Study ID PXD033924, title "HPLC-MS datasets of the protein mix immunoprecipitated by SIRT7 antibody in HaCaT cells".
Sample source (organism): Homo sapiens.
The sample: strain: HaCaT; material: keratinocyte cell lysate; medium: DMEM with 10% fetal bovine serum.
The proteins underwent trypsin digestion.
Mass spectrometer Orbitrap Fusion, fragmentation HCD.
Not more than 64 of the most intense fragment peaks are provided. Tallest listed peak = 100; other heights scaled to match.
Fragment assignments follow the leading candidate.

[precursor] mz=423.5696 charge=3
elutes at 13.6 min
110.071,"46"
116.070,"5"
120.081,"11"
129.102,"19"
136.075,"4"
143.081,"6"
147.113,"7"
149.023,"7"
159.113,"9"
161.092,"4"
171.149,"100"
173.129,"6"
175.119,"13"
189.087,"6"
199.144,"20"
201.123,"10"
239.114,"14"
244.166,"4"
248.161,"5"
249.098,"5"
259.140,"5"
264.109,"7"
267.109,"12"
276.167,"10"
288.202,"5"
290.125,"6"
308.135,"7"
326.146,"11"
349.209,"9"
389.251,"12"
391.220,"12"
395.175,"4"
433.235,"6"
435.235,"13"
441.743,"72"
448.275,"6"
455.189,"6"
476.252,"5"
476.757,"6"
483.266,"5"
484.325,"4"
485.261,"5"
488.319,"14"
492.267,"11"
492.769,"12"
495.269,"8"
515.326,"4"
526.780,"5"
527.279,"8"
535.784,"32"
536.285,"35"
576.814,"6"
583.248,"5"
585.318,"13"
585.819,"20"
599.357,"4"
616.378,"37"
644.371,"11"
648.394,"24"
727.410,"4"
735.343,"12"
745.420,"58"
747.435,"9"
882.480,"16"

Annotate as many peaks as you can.
276.167 is y2 +RT; 389.251 is y3 +L; 488.319 is y4 +V; 616.378 is y5 +Q; 745.420 is y6 +E; 882.480 is y7 +H; 441.743 is y7(2+); 492.267 is y8(2+) +T; 535.784 is y9(2+) +S; 585.318 is y10(2+) +V; 199.144 is b2 +VV; 259.140 is y2-NH3; 599.357 is y5-NH3; 727.410 is y6-H2O; 433.235 is y7-NH3(2+); 483.266 is y8-H2O(2+); 526.780 is y9-H2O(2+); 171.149 is a2; 161.092 is internal-ST-CO; 189.087 is internal-ST; 239.114 is internal-TH; 249.098 is internal-HE-H2O; 267.109 is internal-HE; 308.135 is internal-STH-H2O; 326.146 is internal-STH; 455.189 is internal-STHE; 110.071 is immonium H; 492.769 is y8(2+) 13C; 536.285 is y9(2+) 13C

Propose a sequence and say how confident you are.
{"VVSTHEQVLRT": 0.99}

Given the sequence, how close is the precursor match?
m/z calculated: 423.5701. Resulting error: -1.2 ppm.

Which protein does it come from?
Keratin, type I cytoskeletal 14 (KRT14, P02533), residues 460 to 470.

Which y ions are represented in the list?
y2, y3, y4, y5, y6, y7, y8, y9 and y10.

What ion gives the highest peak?
The signal at m/z 171.149 corresponds to a2, namely the first 2 residues (VV), charge 1+, minus CO.